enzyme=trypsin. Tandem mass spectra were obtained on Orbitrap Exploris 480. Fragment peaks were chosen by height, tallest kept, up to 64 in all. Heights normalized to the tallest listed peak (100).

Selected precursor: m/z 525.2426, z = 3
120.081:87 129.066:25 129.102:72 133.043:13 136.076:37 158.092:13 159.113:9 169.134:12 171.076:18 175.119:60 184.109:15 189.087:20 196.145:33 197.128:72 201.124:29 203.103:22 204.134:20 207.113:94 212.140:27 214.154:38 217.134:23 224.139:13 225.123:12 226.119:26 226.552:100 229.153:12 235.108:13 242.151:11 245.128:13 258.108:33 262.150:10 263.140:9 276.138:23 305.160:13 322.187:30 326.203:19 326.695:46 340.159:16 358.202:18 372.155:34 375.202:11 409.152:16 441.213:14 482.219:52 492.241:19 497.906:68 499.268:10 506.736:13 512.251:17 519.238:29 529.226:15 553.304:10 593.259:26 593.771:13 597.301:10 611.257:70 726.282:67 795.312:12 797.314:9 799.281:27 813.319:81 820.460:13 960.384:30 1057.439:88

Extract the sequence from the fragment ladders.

The precursor m/z of 525.2426 at charge 3+ translates to a neutral mass of 1572.706 Da.

The y ladder begins at 19.018 (water plus a proton) and is read from the C-terminus:
y1 175.119: +156.101 = R
y2 322.187: +147.068 = F
y3 482.219: +160.032 = C(+57.02)
y4 611.257: +129.038 = E
y5 726.282: +115.025 = D
y6 813.319: +87.037 = S
y7 960.384: +147.065 = F
y8 1057.439: +97.055 = P
From: last y ion; to: whole peptide (MH+); difference: 516.27 = a gap that this step does not resolve

These singly charged ions give only part of the sequence: [516.27]PFSDEC(+57.02)FR.

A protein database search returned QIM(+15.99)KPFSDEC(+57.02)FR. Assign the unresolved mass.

516.27: QIM(+15.99)K, 516.273 by calculation
Total: 1572.706 Da calculated, 1572.706 Da from the precursor.

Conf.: 99%
Assigned peaks: 120.081 F immonium | 133.043 C(cam) immonium | 158.092 y1-NH3 | 175.119 y1 | 207.113 int(FS-CO) | 214.154 a2 | 217.134 int(PF-CO) | 224.139 b2-H2O | 225.123 b2-NH3 | 235.108 int(FS) | 242.151 b2 | 245.128 int(PF) | 276.138 int(M(+15.99)K) | 305.160 y2-NH3 | 322.187 y2 | 372.155 b3-NH3 | 482.219 y3 | 499.268 b4-H2O | 519.238 precursor-H2O 3+ | 529.226 y8 2+ | 593.259 y4-H2O | 597.301 b5-NH3 | 611.257 y4 | 726.282 y5 | 795.312 y6-H2O | 813.319 y6 | 960.384 y7 | 1057.439 y8